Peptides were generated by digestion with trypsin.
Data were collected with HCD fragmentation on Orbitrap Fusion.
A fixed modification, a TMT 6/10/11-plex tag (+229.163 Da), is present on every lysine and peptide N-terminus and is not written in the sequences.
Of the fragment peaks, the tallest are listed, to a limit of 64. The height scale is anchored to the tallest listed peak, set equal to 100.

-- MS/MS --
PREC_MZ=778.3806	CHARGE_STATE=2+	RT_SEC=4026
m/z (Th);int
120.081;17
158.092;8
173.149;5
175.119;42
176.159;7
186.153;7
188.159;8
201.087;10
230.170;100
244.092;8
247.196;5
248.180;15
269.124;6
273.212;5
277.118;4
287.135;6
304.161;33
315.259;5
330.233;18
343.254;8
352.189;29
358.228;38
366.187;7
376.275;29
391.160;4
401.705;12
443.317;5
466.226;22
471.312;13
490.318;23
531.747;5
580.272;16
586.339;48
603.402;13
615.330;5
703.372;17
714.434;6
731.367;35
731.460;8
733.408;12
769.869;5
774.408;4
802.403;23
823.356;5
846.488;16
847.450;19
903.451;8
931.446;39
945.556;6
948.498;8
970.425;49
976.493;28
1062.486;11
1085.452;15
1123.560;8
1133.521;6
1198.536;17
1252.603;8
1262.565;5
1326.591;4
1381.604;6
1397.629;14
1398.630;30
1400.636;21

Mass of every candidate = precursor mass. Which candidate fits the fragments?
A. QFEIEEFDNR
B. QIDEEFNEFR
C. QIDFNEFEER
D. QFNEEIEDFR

C = QIDFNEFEER.

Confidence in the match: 99%
Assignments:
y1+ 175.12
y2+ 304.16
y4+ 580.27
y6+ 823.36
y7+ 970.43
y8+ 1085.45
y9+ 1198.54
b1+ 358.23
b2+ 471.31
b3+ 586.34
b4+ 733.41
b5+ 847.45
b6+ 976.49
b7+ 1123.56
b8+ 1252.60
y1-NH3+ 158.09
y2-NH3+ 287.14
a1+ 330.23
a2+ 443.32
a6+ 948.50
prec-NH3++ 769.87
internal-NE 244.09
internal-EF 277.12
internal-FNE 391.16
imm(F) 120.08
whole tag 230.17